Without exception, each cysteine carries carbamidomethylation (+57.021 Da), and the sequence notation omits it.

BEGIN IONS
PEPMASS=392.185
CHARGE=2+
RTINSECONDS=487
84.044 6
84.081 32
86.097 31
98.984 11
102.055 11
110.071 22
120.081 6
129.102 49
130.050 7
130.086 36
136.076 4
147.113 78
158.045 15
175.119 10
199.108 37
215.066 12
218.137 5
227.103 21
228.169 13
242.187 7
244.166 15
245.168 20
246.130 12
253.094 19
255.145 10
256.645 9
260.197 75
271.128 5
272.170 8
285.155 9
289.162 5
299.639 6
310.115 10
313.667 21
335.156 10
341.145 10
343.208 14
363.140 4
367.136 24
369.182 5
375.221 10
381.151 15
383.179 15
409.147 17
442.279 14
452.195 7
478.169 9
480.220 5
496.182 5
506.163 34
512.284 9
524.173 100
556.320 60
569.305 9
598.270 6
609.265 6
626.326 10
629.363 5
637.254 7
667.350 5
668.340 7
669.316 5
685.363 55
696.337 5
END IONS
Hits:
#1 (fo)-EGGHDIK, 90%
Modifications: formylation on the N-terminus | Elemental formula: C32H50N10O13 | Bonds covered: 6 of 6 | Order not shown by the fragments: none
Annotated peaks: b5 = 524.17 | y1 = 147.11 | y2 = 260.20 | y1-H2O = 129.10 | y1-NH3 = 130.09 | b5-H2O = 506.16 | immonium K-NH3 = 84.08 | immonium L/I = 86.10 | int. GGHD = 367.14 | immonium H = 110.07 | y6^2 = 313.67 | int. HD = 253.09 | b4 = 409.15 | parent-H2O^2 = 383.18 | b1 = 158.05 | a4 = 381.15 | b2 = 215.07 | immonium E = 102.06 | int. GHD = 310.12 | y6 = 626.33 | y3 = 375.22 | y5^2 = 285.16 | y5 = 569.31 | y4^2 = 256.65 | y4 = 512.28 | b6 = 637.25 | a1 = 130.05 | y2-H2O = 242.19 | immonium E-H2O = 84.04 | a6 = 609.27 | a5 = 496.18

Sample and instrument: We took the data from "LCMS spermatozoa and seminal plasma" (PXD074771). The material is from Equus caballus. Recorded for this sample: material: seminal plasma. Protease: trypsin. Note that the data were acquired on Q Exactive HF with HCD fragmentation.